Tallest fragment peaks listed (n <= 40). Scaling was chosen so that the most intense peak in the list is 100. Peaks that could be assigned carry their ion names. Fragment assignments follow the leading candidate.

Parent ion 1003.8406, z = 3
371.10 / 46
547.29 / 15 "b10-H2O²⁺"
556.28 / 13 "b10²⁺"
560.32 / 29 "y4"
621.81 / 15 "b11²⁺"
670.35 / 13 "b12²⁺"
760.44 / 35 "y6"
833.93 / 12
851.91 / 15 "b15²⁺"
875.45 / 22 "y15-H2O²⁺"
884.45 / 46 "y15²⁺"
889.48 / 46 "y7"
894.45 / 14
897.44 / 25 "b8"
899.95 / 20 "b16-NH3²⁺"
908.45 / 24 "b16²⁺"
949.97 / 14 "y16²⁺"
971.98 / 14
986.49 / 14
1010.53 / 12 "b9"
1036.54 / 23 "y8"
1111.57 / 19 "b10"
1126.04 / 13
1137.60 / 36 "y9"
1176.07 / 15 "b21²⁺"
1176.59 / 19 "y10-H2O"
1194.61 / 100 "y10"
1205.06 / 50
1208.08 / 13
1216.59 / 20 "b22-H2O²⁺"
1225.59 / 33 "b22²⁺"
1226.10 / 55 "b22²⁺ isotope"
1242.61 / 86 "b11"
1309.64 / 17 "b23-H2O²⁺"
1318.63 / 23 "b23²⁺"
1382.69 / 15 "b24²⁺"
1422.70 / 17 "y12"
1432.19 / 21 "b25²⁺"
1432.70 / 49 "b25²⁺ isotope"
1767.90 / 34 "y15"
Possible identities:
  SGERQPIQ[Deamidated]ITMPFTDIGTFETVWQVK (50%)
  SGERQ[Deamidated]PIQITMPFTDIGTFETVWQVK (45%)
The doubt is over which residue is modified.
Organism: Homo sapiens | Precursor neutral mass: 3008.500 Da

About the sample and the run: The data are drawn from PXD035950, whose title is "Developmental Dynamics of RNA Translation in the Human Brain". This one is from Homo sapiens. Sample details: material: cerebral cortex; time: adult. Digestion protease: trypsin. Peptides were fragmented with CID and the spectra were recorded on LTQ Orbitrap Velos.